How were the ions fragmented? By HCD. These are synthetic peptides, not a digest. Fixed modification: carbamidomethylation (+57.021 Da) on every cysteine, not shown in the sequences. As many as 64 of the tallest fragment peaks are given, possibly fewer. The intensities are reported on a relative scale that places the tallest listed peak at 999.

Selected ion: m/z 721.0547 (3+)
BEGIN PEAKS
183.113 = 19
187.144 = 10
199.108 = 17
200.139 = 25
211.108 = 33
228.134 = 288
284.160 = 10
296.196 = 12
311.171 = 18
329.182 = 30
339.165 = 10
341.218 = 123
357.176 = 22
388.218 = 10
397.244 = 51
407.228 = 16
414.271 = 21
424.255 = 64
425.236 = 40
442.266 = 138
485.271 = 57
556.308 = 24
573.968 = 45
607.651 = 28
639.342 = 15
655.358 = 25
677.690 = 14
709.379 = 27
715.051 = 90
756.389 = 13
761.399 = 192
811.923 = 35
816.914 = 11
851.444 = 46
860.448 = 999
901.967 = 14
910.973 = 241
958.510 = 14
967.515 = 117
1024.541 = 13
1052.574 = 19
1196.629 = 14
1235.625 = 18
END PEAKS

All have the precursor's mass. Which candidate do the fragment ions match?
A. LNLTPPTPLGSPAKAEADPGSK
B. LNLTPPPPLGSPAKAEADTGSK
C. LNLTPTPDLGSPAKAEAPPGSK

Answer: C
Matched b and y ions per candidate: 9 for A, 8 for B and 16 for C.

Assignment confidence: 99%
Annotation:
int TP	199.108
a(2)	200.139
b(2)-NH3	211.108
b(2)	228.134
int NLT-H2O	311.171
int NLT	329.182
int PPGS	339.165
b(3)	341.218
y(4)	388.218
a(4)	414.271
b(4)-H2O	424.255
b(4)-NH3	425.236
b(4)	442.266
y(5)	485.271
y(6)	556.308
y(19)^3	607.651
y(14)^2	655.358
parent-H2O^3	715.051
y(8)	756.389
y(16)^2	761.399
y(17)^2	811.923
y(18)-H2O^2	851.444
y(18)^2	860.448
y(19)-H2O^2	901.967
y(19)^2	910.973
y(20)-H2O^2	958.510
y(20)^2	967.515
y(21)^2	1024.541
y(11)	1052.574
y(13)	1196.629